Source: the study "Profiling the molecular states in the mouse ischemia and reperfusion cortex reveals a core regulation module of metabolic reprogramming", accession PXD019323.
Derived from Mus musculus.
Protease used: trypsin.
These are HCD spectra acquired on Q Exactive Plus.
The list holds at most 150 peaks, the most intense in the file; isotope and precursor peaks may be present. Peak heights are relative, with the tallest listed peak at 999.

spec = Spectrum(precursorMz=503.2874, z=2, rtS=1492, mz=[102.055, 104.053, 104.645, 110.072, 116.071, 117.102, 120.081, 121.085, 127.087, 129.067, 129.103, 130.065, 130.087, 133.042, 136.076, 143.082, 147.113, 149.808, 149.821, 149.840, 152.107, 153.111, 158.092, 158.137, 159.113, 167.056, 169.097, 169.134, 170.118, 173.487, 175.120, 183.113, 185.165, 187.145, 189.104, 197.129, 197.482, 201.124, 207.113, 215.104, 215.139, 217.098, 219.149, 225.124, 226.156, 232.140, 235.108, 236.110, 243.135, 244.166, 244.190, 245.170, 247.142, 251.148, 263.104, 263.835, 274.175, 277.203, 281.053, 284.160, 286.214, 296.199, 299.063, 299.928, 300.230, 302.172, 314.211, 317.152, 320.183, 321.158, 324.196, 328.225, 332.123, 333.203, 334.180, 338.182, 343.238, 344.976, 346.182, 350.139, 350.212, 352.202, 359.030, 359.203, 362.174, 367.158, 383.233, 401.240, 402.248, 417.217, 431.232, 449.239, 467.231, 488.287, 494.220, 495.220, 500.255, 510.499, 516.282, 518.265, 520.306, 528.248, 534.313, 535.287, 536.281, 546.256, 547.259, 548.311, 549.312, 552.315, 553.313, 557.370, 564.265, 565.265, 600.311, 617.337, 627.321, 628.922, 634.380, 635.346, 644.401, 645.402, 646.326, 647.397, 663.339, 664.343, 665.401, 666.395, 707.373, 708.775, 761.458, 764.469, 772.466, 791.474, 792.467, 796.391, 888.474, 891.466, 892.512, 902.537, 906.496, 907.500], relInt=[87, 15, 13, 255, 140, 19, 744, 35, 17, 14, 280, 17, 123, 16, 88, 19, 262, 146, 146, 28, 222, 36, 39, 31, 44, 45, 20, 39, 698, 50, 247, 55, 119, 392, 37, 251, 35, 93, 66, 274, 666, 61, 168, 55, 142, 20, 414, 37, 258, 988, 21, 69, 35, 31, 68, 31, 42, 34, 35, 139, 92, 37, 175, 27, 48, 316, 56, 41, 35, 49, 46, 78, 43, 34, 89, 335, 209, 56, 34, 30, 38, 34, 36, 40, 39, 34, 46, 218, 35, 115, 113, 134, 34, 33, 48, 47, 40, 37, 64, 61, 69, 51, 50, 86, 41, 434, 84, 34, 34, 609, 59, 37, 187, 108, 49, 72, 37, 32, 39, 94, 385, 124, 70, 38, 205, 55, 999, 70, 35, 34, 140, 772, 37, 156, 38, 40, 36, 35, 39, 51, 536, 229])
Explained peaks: 147.113 y1, 244.166 y2, 343.238 y3, 557.370 y4, 644.401 y5, 791.474 y6, 906.496 y7, 215.104 b2, 362.174 b3, 663.339 b5, 129.103 y1-H2O, 130.087 y1-NH3, 226.156 y2-H2O, 888.474 y7-H2O, 334.180 a3, 635.346 a5, 350.139 int DFS, 383.233 int SK[hydroxyisobutyryl]V-H2O, 401.240 int SK[hydroxyisobutyryl]V, 431.232 int FSK[hydroxyisobutyryl]-H2O, 449.239 int FSK[hydroxyisobutyryl], 548.311 int FSK[hydroxyisobutyryl]V, 120.081 imm. F, 121.085 imm. F isotope, 245.170 y2 isotope, 402.248 int SK[hydroxyisobutyryl]V isotope, 645.402 y5 isotope, 664.343 b5 isotope, 907.500 y7 isotope
Match: VDFSK[hydroxyisobutyryl]VPK
Estimated confidence: 90%
Calculated mass: 1004.5542 Da
Error: +6.0 ppm
Cleavages seen: 7 of 7
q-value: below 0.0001
From protein: Acetyl-CoA acetyltransferase, mitochondrial (Acat1, Q8QZT1)
Residues: 256-263
Measured neutral mass: 1004.560 Da